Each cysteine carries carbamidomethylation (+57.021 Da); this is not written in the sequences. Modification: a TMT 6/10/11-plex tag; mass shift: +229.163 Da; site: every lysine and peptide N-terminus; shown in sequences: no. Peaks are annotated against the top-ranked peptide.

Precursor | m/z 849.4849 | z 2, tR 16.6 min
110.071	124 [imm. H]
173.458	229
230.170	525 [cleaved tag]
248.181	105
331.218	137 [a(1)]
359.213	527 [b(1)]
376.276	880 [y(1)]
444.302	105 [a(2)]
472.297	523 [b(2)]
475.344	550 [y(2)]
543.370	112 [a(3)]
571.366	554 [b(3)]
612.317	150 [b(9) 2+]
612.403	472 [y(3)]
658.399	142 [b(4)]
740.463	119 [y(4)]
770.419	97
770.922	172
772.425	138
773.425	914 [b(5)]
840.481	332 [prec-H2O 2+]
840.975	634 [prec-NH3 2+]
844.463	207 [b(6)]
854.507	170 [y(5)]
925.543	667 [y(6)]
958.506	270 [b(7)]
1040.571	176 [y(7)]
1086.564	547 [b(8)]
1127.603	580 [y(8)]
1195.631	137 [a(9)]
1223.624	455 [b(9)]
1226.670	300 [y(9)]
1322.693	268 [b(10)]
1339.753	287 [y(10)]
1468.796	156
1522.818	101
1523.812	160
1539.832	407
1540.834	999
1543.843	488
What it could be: {"ELVSDANQHVK": "99%"}
PTMs: only the fixed ones; Calculated monoisotopic mass: 1696.9514 Da; Protein's organism: Homo sapiens; Neutral mass: 1696.955 Da; Stretches of unproven order: none

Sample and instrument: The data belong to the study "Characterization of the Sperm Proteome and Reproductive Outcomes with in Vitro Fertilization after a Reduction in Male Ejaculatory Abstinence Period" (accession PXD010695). The sample derives from Homo sapiens. enzyme=trypsin. Spectra were recorded on Orbitrap Fusion using HCD fragmentation.